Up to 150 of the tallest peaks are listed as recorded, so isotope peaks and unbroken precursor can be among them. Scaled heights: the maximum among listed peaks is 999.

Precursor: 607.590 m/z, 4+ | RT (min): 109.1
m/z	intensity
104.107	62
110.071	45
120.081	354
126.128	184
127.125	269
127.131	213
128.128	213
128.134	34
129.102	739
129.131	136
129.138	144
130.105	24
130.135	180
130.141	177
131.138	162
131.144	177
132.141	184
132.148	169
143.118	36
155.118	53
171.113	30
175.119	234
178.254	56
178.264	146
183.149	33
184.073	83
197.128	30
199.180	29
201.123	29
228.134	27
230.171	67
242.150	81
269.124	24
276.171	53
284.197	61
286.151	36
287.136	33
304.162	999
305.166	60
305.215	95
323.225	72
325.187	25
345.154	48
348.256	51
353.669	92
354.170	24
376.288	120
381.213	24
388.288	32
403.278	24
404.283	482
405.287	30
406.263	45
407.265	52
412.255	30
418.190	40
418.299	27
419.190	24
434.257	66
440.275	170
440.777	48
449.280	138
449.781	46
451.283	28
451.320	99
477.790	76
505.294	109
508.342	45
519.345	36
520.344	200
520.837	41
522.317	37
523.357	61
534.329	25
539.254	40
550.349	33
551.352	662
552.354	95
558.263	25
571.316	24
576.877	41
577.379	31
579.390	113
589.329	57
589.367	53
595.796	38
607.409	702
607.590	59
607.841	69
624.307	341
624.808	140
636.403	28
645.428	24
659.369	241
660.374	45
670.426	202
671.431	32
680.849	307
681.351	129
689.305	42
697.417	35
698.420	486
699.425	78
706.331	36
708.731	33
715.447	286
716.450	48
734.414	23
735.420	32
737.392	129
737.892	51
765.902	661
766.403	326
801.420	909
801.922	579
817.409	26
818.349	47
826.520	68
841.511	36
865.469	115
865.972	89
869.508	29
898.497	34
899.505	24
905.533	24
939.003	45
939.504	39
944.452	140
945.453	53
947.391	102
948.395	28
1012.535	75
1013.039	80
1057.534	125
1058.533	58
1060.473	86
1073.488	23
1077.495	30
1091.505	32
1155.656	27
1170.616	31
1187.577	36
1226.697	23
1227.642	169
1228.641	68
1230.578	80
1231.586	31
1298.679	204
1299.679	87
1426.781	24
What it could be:
- VFFK(tmtpro)AGLLGLLEEMRDER (99%)
Molecular formula: C104[13C]7H180N26[15N]2O30S
Theoretical neutral mass: 2426.3316 Da
Residues the ladder does not order: V1-K4, L11-E12, M14-D16
Fragment assignments: F immonium = 120.081, reporter ion = 126.128, reporter ion = 127.125, reporter ion = 127.131, reporter ion = 128.128, reporter ion = 128.134, reporter ion = 129.131, reporter ion = 129.138, reporter ion = 130.135, reporter ion = 130.141, reporter ion = 131.138, reporter ion = 131.144, reporter ion = 132.141, reporter ion = 132.148, GL-28 internal = 143.118, GL internal = 171.113, y1 = 175.119, AGL internal = 242.150, GLL internal = 284.197, y2-18 = 286.151, y2-17 = 287.136, y2 = 304.162, y2 isotope = 305.166, whole tag = 305.215, y5-17^2 = 345.154, y5^2 = 353.669, y5^2 isotope = 354.170, y6^2 = 418.190, b5-18^2 = 440.275, b5-18^2 isotope = 440.777, b5^2 = 449.280, b5^2 isotope = 449.781, b6^2 = 477.790, b7^2 = 534.329, y8^2 = 539.254, y4-17 = 558.263, y9^2 = 595.796, precursor^4 = 607.590, precursor^4 isotope = 607.841, y10^2 = 624.307, y10^2 isotope = 624.808, y11^2 = 680.849, y11^2 isotope = 681.351, y5-17 = 689.305, y5 = 706.331, b16^3 = 708.731, y12^2 = 737.392, y12^2 isotope = 737.892, y13^2 = 765.902, y13^2 isotope = 766.403, y14^2 = 801.420, y14^2 isotope = 801.922, y6-17 = 818.349, b4 = 826.520, y7-17 = 947.391, y7-17 isotope = 948.395, y8-17 = 1060.473, y8 = 1077.495, y10-17 = 1230.578, y10-17 isotope = 1231.586

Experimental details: The material is from Mus musculus. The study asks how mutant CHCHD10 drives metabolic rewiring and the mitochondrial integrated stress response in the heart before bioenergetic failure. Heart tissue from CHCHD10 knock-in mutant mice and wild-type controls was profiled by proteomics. Heart tissue was minced, homogenized and lysed in 9 M urea, 50 mM Tris pH 8 with phosphatase and protease inhibitors. LC-MS/MS was run on an Orbitrap Fusion Lumos. Sample details: material: heart. Peptides were generated by digestion with trypsin. The spectra come from Orbitrap Fusion Lumos, and fragmentation was by HCD.